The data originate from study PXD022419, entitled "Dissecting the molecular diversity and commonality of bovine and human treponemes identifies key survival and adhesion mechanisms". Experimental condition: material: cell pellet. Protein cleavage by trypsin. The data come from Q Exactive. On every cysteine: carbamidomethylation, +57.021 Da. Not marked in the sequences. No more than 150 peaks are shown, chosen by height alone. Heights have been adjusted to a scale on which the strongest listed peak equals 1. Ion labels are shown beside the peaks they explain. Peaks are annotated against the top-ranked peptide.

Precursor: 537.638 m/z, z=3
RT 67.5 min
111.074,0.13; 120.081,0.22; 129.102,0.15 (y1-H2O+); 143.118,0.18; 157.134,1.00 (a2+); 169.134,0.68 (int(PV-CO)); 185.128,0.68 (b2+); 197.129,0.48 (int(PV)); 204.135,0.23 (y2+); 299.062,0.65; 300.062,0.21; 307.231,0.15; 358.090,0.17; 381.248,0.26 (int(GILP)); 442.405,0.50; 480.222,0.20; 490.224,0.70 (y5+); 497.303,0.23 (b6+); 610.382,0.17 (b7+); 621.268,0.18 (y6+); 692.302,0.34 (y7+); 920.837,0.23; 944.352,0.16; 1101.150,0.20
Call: ALAAGILPVIAMGNDGK
Confidence: very likely
Other possibilities: n/a
Modified residues: none
Chemical formula: C71H123N19O21S
Share of listed intensity explained: 63%
Protein match: Peptidase S8/S53 domain-containing protein (HMPREF9195_01547, A0AA87TG59)
Location: 373-389
Order not shown by the fragments: A1-L2, A3-I6, P8-I10, G13-D15, G16-K17